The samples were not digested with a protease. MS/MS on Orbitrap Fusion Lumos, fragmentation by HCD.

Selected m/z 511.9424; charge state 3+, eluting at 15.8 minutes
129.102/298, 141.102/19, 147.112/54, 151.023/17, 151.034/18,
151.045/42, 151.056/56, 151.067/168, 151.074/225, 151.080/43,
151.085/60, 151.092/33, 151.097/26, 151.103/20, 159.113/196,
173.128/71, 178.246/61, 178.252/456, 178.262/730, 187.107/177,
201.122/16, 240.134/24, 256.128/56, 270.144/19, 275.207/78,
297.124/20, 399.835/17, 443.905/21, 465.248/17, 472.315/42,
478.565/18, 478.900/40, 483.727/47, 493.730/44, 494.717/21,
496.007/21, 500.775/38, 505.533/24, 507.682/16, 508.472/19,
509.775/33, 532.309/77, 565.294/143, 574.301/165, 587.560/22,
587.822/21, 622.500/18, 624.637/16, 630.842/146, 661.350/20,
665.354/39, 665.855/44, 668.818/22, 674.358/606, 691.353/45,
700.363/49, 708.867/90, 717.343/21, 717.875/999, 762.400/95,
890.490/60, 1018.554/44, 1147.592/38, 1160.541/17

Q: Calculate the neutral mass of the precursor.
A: M = (m/z − 1.00728) × 3 = 1532.805 Da.

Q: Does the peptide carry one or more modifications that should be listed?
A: Modifications to report: none.

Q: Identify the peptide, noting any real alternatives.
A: VSSIEQKTEGAEKK
Confidence in the match: very strong, 99%

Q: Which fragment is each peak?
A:
y1-H2O	129.102
y1	147.112
a2	159.113
int. SI-CO	173.128
b2	187.107
int. SI	201.122
b3-H2O	256.128
y2	275.207
y9-H2O 2+	500.775
y9 2+	509.775
y5	532.309
y10-H2O 2+	565.294
y10 2+	574.301
y11 2+	630.842
y6	661.350
y12-H2O 2+	665.354
y12-H2O 2+ iso1	665.855
y12 2+	674.358
y13-H2O 2+	708.867
y13 2+	717.875
y7	762.400
y8	890.490
y9	1018.554
y10	1147.592

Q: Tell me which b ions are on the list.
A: b2.